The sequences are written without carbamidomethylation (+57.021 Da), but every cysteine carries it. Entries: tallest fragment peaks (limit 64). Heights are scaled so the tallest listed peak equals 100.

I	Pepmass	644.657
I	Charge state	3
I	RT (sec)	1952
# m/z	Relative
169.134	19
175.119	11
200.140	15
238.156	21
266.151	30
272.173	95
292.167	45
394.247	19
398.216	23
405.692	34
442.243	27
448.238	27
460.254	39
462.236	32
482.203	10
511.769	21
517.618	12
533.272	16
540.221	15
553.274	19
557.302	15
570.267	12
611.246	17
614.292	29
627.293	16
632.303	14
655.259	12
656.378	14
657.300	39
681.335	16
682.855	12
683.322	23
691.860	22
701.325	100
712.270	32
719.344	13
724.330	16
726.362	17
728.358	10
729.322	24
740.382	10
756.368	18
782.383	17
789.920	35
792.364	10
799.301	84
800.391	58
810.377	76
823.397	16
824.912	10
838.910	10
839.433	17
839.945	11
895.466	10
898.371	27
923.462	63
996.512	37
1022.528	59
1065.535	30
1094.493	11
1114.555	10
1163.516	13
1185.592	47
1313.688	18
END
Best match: LRQGEESKINAMDTSPR (highly likely, 90%)
Molecular formula: C78H134N26O29S
Calculated mass: 1930.9531 Da
Bonds covered: 4 of 16
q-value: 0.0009
Source protein: 1-phosphatidylinositol 3-phosphate 5-kinase (Pikfyve, Q9Z1T6)
Residues: 1529-1545
Species: Mus musculus
Neutral mass: 1930.949 Da
Order not shown by the fragments: L1-S7, K8-D13, T14-S15
Ions assigned:
175.119	y(1)
272.173	y(2)
460.254	y(4)
800.391	b(7)
442.243	y(4)-H2O
1114.555	y(10)-H2O
782.383	b(7)-H2O
728.358	b(13)-NH3++

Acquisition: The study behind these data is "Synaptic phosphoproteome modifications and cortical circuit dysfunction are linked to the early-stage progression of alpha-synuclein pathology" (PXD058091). The sample is from Mus musculus. The sample: strain: C57; material: sensorimotor cortex homogenate; treatment: monomeric alpha-synuclein (control); time: 3 months post-injection; extract: phosphopeptide enrichment (PolyMAC). Proteins were proteolysed with trypsin. Mass spectrometer Orbitrap Fusion Lumos, fragmentation HCD.